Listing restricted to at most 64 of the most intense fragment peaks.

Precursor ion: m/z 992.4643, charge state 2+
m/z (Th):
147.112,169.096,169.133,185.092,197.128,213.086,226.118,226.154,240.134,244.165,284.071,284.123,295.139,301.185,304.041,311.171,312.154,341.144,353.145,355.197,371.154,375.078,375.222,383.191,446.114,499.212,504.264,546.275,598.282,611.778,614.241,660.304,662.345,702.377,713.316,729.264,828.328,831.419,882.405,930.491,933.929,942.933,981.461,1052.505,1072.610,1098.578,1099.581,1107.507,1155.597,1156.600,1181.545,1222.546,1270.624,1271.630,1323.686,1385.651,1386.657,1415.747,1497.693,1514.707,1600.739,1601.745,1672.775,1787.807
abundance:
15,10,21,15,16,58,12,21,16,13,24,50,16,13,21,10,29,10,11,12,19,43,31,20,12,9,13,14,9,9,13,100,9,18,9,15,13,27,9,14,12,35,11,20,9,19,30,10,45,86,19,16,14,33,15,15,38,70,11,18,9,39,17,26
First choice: VPDASQDDGPAVERPSTEL picked at isotope +1 - 0.85 or VPDASQ(deam)DDGPAVERPSTEL - 0.05
Deamidation and a 13C precursor both add about 1 Da.
Mods: none
Formula: C82H131N23O34
Monoisotopic mass: 1981.9229 Da
Share of listed intensity explained: 45%
Backbone bonds with an ion: 11 of 18
Protein: Prostaglandin G/H synthase 1 (PTGS1, P23219)
Protein positions: 581-599
Order not fixed by the main ion series: V1-P2, S5-Q6, P10-A11, P15-L19
Peak assignments, taking the likeliest candidate: y5 at 546.275; y6 at 702.377; y7 at 831.419; y8 at 930.491; y10 at 1098.578; y11 at 1155.597; y12 at 1270.624; y13 at 1385.651; y15 at 1600.739; b2 at 197.128; b3 at 312.154; b4 at 383.191; b6 at 598.282; b8 at 828.328; a2 at 169.133; a4 at 355.197; int(GPA) at 226.118; int(PDA) at 284.123; int(DGPA) at 341.144; int(PDAS) at 371.154; int(PDASQ) at 499.212; int(PDASQD) at 614.241; y10 iso1 at 1099.581; y11 iso1 at 1156.600; y12 iso1 at 1271.630; y13 iso1 at 1386.657; y15 iso1 at 1601.745

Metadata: Sampled organism(s): Homo sapiens. The sample: clinical group: rheumatoid arthritis; material: CD56+ NK cells; method: LC-MS/MS Q Exactive. Frag. method: HCD.